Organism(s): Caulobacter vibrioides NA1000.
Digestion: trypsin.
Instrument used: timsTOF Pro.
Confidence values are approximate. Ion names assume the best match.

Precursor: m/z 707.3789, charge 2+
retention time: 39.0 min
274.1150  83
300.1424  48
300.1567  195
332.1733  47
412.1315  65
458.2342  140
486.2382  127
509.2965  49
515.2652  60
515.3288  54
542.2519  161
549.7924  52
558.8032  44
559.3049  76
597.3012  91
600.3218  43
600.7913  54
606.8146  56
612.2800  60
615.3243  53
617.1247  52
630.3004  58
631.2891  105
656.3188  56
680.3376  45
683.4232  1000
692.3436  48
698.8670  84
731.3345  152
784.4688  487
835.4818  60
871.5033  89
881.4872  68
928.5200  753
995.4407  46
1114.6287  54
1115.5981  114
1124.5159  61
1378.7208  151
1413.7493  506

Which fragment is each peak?
* 515.3288 = y5+
* 683.4232 = y7+
* 784.4688 = y8+
* 871.5033 = y9+
* 928.5200 = y10+
* 615.3243 = y12++
* 300.1567 = b3+
* 486.2382 = b4+
* 630.3004 = b6+
* 731.3345 = b7+
* 606.8146 = y12-NH3++
* 612.2800 = b6-H2O+
* 698.8670 = p-NH3++
* 1413.7493 = p+

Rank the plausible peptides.
LADWGSTPAGALVR
ID confidence: 99%